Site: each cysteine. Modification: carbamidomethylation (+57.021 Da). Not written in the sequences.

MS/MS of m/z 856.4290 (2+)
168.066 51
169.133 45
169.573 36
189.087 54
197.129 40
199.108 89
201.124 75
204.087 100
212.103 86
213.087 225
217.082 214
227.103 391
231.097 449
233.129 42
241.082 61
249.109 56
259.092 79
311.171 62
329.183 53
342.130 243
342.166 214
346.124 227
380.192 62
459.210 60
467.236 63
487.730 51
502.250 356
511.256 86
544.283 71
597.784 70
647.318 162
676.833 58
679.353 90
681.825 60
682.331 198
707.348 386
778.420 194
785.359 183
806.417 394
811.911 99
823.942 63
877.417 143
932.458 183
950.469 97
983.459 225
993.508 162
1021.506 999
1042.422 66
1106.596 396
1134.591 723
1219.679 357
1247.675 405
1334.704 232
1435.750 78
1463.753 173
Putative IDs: {"RTNTAYVGSAILSEET": "99%"}
Chemical formula: C72H118N20O28 | Calculated monoisotopic mass: 1710.8424 Da | Intensity explained: 68% | Source protein: Pleckstrin homology domain-containing family B member 2 (Plekhb2, Q9QZC7) | Species: Mus musculus | Measured neutral mass: 1710.843 Da
Annotated peaks: {"189.087": "internal-SE-CO", "201.124": "internal-LS", "217.082": "internal-SE", "231.097": "y2-H2O", "241.082": "internal-EE-H2O", "249.109": "y2", "259.092": "internal-EE", "329.183": "internal-GSAI", "346.124": "internal-SEE", "459.210": "internal-LSEE", "502.250": "b10-H2O++", "511.256": "b10++", "544.283": "b5", "679.353": "a6", "707.348": "b6", "778.420": "a7", "806.417": "b7", "932.458": "b9-H2O", "950.469": "b9", "993.508": "a10", "1021.506": "b10", "1106.596": "a11", "1134.591": "b11", "1219.679": "a12", "1247.675": "b12", "1334.704": "b13", "1435.750": "a14", "1463.753": "b14"}

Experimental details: Protease: none. For these measurements the instrument was Q Exactive.